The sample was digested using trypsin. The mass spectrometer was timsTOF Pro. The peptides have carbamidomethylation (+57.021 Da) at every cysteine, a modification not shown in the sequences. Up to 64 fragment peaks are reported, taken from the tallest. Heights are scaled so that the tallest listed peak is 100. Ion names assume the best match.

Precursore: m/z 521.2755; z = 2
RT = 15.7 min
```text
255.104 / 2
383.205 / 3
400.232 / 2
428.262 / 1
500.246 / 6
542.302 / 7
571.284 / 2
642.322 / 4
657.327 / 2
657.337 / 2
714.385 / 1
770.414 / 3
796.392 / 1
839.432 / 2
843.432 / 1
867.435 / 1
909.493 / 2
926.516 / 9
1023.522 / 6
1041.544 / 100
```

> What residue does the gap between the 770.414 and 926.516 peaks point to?
Taking the difference yields 156.102, in agreement with arginine (R), residue mass 156.101.

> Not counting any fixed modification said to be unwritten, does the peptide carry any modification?
Modifications to report: none.

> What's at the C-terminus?
R (arginine).

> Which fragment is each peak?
{"400.232": "y4", "542.302": "y6", "657.327": "y7", "770.414": "y8", "926.516": "y9", "500.246": "b4", "571.284": "b5", "642.322": "b6", "796.392": "b8", "867.435": "b9", "383.205": "y4-NH3", "909.493": "y9-NH3", "255.104": "b2-NH3", "839.432": "a9", "1041.544": "precursor"}

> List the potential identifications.
DRLDAAPGAR
Probability correct: 99%